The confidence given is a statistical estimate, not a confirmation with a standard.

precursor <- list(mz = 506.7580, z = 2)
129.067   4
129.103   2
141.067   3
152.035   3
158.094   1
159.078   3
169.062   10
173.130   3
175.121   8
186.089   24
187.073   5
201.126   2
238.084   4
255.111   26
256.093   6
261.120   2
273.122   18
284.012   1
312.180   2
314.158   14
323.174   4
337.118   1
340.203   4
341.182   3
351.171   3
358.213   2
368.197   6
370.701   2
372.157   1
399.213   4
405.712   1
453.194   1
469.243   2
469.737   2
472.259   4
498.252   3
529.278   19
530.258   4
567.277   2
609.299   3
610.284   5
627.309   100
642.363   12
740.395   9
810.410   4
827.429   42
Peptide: GQSLPMSHR
Probability correct: 0.99
PTMs: none
Calculated monoisotopic mass: 1011.4920 Da
Bond coverage: 7 of 8
Taxon: Homo sapiens
Precursor neutral mass: 1011.501 Da
What each peak is:
- a2, 158.09
- b2-NH3, 169.06
- internal-SL-CO, 173.13
- y1, 175.12
- b2, 186.09
- internal-SL, 201.13
- b3-H2O, 255.11
- b3-NH3, 256.09
- b3, 273.12
- y2, 312.18
- y5 2+, 314.16
- b4-H2O, 368.20
- y6 2+, 370.70
- y3, 399.21
- internal-PMSH, 453.19
- y8-H2O 2+, 469.24
- y8-NH3 2+, 469.74
- y4, 530.26
- y5-H2O, 609.30
- y5-NH3, 610.28
- y5, 627.31
- y6, 740.40
- y7, 827.43

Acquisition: In terms of species, the sample is from Homo sapiens. Fragmentation was carried out by HCD.